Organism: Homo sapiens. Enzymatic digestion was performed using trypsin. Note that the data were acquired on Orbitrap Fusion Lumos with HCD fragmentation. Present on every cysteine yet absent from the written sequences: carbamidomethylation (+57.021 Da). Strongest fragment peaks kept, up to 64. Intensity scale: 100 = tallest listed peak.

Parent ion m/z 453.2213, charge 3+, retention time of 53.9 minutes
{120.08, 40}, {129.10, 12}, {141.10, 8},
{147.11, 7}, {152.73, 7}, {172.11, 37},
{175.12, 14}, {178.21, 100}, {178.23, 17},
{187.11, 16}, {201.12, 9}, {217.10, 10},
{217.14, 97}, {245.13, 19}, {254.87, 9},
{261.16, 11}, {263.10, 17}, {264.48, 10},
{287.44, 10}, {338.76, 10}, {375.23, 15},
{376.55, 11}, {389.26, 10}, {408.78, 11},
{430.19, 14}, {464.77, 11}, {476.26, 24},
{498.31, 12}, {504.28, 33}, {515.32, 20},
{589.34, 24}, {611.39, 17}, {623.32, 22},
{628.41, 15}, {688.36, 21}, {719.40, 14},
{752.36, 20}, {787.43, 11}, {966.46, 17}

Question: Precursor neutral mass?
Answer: It comes to 1356.642 Da, via (m/z − 1.00728) × 3.

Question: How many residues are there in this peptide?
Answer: Length: 10 residues.

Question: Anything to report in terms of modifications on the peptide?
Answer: Yes: oxidation on M8 and a diglycine remnant of ubiquitin on K9.

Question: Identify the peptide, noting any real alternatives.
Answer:
  MIFDVESM[Oxidation]K[GG]K	98%

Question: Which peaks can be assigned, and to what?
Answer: 120.08: imm. F | 129.10: y1-H2O+ | 147.11: y1+ | 217.14: a2+ | 245.13: b2+ | 389.26: y2+ | 623.32: y4+ | 688.36: y5-CH4SO+ | 752.36: y5+ | 787.43: y6-CH4SO+ | 966.46: y7+